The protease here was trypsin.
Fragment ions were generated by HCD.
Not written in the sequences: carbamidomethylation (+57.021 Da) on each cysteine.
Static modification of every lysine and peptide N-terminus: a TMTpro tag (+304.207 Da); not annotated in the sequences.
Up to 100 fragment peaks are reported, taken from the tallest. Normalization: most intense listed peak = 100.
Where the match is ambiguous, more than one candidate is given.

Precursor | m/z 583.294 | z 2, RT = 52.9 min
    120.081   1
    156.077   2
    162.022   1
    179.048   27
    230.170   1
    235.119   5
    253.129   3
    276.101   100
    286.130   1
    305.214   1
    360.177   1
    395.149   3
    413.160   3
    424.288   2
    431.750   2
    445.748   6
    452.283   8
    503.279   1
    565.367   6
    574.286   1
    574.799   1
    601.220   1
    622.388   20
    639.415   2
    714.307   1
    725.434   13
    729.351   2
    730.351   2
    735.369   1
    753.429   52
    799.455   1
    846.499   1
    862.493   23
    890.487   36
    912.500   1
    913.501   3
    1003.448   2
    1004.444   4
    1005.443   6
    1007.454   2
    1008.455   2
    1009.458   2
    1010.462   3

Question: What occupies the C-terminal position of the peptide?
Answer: C, cysteine.

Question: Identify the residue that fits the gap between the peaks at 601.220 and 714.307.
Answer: The distance between the peaks is 113.087, which fits the residue mass of leucine or isoleucine (L/I), 113.084.

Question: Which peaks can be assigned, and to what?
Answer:
y_1	179.048
y_2	276.101
y_3	413.160
y_5	601.220
y_6	714.307
b_1	452.283
b_2	565.367
b_3	622.388
b_4	753.429
b_5	890.487
b_5++	445.748
y_3-H2O	395.149
a_1	424.288
a_4	725.434
a_5	862.493
precursor-H2O++	574.286
HP internal	235.119
F immonium	120.081
whole tag	305.214

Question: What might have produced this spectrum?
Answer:
  FLGMHPC [99%]

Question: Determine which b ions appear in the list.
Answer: b1, b2, b3, b4 and b5.

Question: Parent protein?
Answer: Coatomer subunit gamma-1 (Copg1, Q9QZE5), residues 807 to 813.